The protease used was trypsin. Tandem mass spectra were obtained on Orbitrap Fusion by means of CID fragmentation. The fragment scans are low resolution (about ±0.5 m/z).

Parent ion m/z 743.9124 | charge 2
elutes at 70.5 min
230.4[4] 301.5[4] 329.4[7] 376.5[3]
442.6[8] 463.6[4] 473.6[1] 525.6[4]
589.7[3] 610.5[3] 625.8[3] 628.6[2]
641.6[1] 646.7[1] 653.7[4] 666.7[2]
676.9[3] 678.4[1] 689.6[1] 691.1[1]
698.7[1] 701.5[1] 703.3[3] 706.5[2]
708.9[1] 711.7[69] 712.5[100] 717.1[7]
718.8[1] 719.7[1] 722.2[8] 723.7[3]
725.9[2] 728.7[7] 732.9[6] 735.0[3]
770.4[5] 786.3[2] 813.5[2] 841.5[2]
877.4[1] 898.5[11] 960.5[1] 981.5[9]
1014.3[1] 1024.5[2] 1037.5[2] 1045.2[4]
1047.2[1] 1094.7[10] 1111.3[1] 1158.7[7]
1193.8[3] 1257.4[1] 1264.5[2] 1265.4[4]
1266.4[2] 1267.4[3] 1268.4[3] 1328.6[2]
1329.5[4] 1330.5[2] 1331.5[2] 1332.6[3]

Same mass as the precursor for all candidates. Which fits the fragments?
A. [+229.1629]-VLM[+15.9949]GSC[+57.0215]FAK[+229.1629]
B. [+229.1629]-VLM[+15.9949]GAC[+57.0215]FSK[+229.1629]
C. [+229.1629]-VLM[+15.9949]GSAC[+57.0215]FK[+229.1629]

Choice B, [+229.1629]-VLM[+15.9949]GAC[+57.0215]FSK[+229.1629]. b and y ion matches: 11 for A, 16 for B and 11 for C.

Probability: 0.99
Identified fragments: 301.5: a1; 329.4: b1; 376.5: y1; 463.6: y2; 589.7: b3; 610.5: y3; 735.0: parent-H2O^2+; 770.4: y4; 841.5: y5; 898.5: y6; 1094.7: b8-NH3; 1158.7: y8